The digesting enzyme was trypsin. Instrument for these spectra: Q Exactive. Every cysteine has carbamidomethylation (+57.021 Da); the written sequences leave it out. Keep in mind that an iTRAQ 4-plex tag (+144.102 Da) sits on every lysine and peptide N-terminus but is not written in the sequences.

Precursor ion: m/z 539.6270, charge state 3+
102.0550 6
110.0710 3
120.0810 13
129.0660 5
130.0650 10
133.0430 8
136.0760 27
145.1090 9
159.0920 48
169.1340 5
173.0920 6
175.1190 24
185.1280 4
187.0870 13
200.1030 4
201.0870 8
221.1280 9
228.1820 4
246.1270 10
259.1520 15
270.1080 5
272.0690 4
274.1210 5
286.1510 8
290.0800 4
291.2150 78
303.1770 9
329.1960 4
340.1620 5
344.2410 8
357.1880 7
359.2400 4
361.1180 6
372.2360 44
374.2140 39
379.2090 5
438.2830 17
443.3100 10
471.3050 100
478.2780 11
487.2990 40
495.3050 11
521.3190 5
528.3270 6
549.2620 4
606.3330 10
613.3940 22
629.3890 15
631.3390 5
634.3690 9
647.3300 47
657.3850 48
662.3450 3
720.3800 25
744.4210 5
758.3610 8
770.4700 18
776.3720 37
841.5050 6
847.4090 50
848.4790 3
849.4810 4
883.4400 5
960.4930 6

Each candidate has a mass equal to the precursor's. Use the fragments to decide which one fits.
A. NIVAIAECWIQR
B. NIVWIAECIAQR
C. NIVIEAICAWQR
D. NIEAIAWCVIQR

Pick B, NIVWIAECIAQR.

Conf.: very strong, 99%
Annotated peaks:
b3: 471.31
y7: 847.41
imm W: 159.09
b4: 657.39
y5: 647.33
b2: 372.24
y4: 487.30
y3: 374.21
y6: 776.37
y1: 175.12
b5: 770.47
b1: 259.15
a4: 629.39
int(CI-CO): 246.13
a3: 443.31
whole tag: 145.11
y2: 303.18
imm C(cam): 133.04
int(AE): 201.09
y6-H2O: 758.36
y2-NH3: 286.15
a2: 344.24
y3-NH3: 357.19
b6: 841.51
int(AEC): 361.12
y8: 960.49
int(AE-CO): 173.09
imm E: 102.06
int(CI): 274.12
int(EC): 290.08
int(EC-H2O): 272.07
int(IA): 185.13
int(AQ): 200.10